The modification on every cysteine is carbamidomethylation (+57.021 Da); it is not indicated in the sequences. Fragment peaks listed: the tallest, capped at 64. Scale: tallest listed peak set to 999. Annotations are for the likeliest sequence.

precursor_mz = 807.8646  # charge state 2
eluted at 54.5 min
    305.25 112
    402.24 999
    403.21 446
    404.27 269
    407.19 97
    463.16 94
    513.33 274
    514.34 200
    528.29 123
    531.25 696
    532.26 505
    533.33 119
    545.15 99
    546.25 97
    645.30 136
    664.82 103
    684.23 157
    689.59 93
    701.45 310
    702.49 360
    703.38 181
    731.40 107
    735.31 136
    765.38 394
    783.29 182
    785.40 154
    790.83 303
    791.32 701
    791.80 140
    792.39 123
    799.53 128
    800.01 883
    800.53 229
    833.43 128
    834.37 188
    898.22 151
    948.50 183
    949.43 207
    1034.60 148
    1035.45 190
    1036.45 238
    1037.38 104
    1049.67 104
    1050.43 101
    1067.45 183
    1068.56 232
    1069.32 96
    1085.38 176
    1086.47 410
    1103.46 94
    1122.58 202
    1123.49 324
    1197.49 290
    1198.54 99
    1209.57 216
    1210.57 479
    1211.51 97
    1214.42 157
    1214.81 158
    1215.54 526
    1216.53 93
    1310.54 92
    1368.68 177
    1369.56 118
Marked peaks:
- y3 +SAK, 305.25
- y4 +P, 402.24
- y5 +E, 531.25
- y7 +GI, 701.45
- y10 +SDM, 1034.60
- b4, 407.19
- b8, 783.29
- b13, 1310.54
- y5-H2O, 513.33
- y11-H2O, 1103.46
- b8-H2O, 765.38
Assignment: FTGTSSSDMGIEPSAK
Assignment confidence: 99%
Modified residues: none | Theoretical neutral mass: 1613.7243 Da | Precursor mass error: -6.0 ppm | Explained intensity: 23% | Cleavages seen: 7 of 15 | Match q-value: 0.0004

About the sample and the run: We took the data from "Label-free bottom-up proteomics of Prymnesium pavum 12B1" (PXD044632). The sample comes from Prymnesium parvum. Conditions of this sample: strain: 12B1; material: lyophilized cell pellet; extract: tryptic peptides (urea/SDS lysate). Proteolytic enzyme: trypsin. How were the spectra acquired? On Orbitrap Fusion, using CID. Expect fragment mass errors of up to 0.5 m/z.